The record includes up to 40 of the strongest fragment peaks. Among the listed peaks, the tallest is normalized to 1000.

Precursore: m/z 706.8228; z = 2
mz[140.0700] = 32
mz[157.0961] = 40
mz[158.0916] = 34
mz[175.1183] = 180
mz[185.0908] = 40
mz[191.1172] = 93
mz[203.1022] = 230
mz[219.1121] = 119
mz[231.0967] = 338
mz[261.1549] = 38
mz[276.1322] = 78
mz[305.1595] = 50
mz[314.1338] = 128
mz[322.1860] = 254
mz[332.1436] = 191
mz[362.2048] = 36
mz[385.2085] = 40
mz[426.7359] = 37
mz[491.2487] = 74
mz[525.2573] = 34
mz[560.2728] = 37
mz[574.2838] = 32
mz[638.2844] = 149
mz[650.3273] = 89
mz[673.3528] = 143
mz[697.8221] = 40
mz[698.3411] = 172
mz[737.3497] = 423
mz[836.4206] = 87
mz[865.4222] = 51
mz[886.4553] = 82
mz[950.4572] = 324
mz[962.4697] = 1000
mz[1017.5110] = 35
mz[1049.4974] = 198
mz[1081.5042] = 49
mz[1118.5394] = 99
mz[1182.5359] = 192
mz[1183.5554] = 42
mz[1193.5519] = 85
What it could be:
#1 TETMNVVM[Oxidation]ETNK (prob. 99%)
Mods: oxidation on M8
Formula: C56H97N15O23S2
Calculated mass: 1411.6323 Da
Mass error: -0.9 ppm
Explained intensity: 46%
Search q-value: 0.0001
Source protein: Nucleoprotein TPR (TPR, P12270)
Position in protein: 1266-1277
Observed mass: 1411.631 Da
Residues whose order the peaks leave open: T1-E2, N11-K12
Peaks accounted for:
mz[140.0700] = 32 (unknown)
mz[157.0961] = 40 (unknown)
mz[158.0916] = 34 (unknown)
mz[175.1183] = 180 (unknown)
mz[185.0908] = 40 (unknown)
mz[191.1172] = 93 (unknown)
mz[203.1022] = 230 (a2)
mz[219.1121] = 119 (unknown)
mz[231.0967] = 338 (b2)
mz[261.1549] = 38 (y2)
mz[276.1322] = 78 (unknown)
mz[305.1595] = 50 (unknown)
mz[314.1338] = 128 (b3-H2O)
mz[322.1860] = 254 (unknown)
mz[332.1436] = 191 (b3)
mz[362.2048] = 36 (y3)
mz[385.2085] = 40 (unknown)
mz[426.7359] = 37 (unknown)
mz[491.2487] = 74 (y4)
mz[525.2573] = 34 (unknown)
mz[560.2728] = 37 (unknown)
mz[574.2838] = 32 (y5-CH4SO)
mz[638.2844] = 149 (y5)
mz[650.3273] = 89 (unknown)
mz[673.3528] = 143 (y6-CH4SO)
mz[697.8221] = 40 (parent-H2O(2+))
mz[698.3411] = 172 (unknown)
mz[737.3497] = 423 (y6)
mz[836.4206] = 87 (y7)
mz[865.4222] = 51 (unknown)
mz[886.4553] = 82 (unknown)
mz[950.4572] = 324 (y8)
mz[962.4697] = 1000 (unknown)
mz[1017.5110] = 35 (unknown)
mz[1049.4974] = 198 (unknown)
mz[1081.5042] = 49 (y9)
mz[1118.5394] = 99 (unknown)
mz[1182.5359] = 192 (y10)
mz[1183.5554] = 42 (unknown)
mz[1193.5519] = 85 (unknown)

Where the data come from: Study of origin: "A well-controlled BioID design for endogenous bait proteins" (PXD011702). The material is from Homo sapiens. Sample details: strain: HCT116; material: cells; treatment: doxorubicin and biotin; dose: doxorubicin 1 µM; biotin 50 µM; time: 24 h; medium: McCoy's 5A with dialyzed FBS; extract: streptavidin enrichment of biotinylated proteins. The protease here was trypsin. Spectra from Q Exactive. These are deconvoluted peaks, so an ion of higher charge, the precursor included, can appear at its 1+ m/z.